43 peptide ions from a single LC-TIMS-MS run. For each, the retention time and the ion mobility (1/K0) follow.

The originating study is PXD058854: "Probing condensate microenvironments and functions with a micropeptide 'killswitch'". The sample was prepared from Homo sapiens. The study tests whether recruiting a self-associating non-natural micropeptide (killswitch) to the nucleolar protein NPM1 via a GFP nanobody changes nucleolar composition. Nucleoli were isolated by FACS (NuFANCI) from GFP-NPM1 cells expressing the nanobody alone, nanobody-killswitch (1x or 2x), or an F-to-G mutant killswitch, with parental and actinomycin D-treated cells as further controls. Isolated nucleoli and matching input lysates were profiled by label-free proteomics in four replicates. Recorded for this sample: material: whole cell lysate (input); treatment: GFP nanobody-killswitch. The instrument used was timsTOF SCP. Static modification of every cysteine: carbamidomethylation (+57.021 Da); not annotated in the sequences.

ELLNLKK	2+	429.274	21.2	0.777
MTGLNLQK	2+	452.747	23.1	0.810
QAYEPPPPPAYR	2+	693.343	23.7	0.978
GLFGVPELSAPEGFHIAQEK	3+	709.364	50.6	0.999
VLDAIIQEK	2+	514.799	30.2	0.861
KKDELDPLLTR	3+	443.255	25.2	0.808
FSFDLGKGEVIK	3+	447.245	39.0	0.831
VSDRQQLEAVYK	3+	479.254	19.6	0.728
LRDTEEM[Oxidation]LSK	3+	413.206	17.5	0.683
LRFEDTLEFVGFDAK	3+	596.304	49.8	0.864
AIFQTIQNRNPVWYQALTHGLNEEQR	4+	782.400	47.7	0.984
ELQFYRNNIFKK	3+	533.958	31.6	0.780
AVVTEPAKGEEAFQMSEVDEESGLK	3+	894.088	35.7	1.131
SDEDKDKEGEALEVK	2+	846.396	14.5	1.051
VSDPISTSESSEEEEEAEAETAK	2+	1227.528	27.6	1.261
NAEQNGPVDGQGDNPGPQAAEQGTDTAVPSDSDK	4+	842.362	22.3	1.027
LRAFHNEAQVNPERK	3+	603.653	14.1	0.875
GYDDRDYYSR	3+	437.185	14.5	0.730
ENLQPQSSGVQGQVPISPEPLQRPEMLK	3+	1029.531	39.5	1.099
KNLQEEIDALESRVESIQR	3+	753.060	47.6	0.984
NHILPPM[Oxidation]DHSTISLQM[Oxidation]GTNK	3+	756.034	35.8	0.907
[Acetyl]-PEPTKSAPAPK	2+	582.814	14.6	0.904
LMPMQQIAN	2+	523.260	33.9	0.844
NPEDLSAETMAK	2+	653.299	21.9	0.947
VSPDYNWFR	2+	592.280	37.7	0.888
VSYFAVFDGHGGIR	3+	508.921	40.9	0.834
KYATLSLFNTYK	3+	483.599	37.9	0.789
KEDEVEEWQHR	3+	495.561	15.5	0.780
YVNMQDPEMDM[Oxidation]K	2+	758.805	22.7	0.997
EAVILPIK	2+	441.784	36.3	0.766
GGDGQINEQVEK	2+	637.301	13.7	0.921
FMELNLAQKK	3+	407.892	30.2	0.723
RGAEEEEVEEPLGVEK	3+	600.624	23.9	0.892
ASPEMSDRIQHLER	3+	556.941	20.5	0.839
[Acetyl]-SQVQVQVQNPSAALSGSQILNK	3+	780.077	43.2	1.061
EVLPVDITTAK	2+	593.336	36.0	0.899
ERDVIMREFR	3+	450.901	23.0	0.781
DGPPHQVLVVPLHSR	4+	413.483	30.3	0.747
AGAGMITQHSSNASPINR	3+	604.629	19.3	0.875
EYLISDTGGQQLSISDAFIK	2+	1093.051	49.9	1.231
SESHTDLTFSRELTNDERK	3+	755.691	23.4	0.971
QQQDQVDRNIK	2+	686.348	11.6	0.973
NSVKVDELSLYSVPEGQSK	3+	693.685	35.2	0.980